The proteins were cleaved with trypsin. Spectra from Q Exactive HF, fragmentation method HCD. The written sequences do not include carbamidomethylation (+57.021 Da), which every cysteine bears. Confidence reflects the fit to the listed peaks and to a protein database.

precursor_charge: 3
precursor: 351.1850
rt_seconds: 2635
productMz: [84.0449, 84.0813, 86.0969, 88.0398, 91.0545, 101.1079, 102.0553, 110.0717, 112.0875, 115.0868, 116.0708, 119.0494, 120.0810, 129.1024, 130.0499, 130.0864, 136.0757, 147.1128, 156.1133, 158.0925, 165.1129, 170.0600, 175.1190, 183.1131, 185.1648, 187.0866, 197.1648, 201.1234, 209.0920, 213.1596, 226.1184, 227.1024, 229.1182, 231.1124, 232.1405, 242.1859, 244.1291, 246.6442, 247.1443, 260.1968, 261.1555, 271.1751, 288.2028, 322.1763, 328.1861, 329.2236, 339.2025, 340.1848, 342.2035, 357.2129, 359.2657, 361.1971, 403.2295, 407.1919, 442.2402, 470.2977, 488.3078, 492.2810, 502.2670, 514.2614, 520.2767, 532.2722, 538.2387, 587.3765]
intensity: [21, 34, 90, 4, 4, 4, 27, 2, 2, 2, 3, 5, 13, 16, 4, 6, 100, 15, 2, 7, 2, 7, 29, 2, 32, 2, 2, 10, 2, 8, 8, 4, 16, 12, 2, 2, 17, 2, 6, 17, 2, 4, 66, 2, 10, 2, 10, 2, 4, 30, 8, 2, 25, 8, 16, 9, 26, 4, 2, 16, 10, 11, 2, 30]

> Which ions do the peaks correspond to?
175.1190: y1; 288.2028: y2; 403.2295: y3; 532.2722: y4; 244.1291: b2; 357.2129: b3; 520.2767: b4; 158.0925: y1-NH3; 271.1751: y2-NH3; 514.2614: y4-H2O; 226.1184: b2-H2O; 227.1024: b2-NH3; 339.2025: b3-H2O; 340.1848: b3-NH3; 502.2670: b4-H2O; 101.1079: a1; 492.2810: a4; 201.1234: internal DI-CO; 229.1182: internal DI; 84.0449: Imm-E-H2O; 84.0813: Imm-K-NH3; 86.0969: Imm-L/I; 88.0398: Imm-D; 102.0553: Imm-E; 112.0875: Imm-R-NH3; 136.0757: Imm-Y

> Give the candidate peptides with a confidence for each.
KDIYEDLR
Match probability: 0.99

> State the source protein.
Chaperonin GroEL (groL, D8DZI6), residues 482 to 489.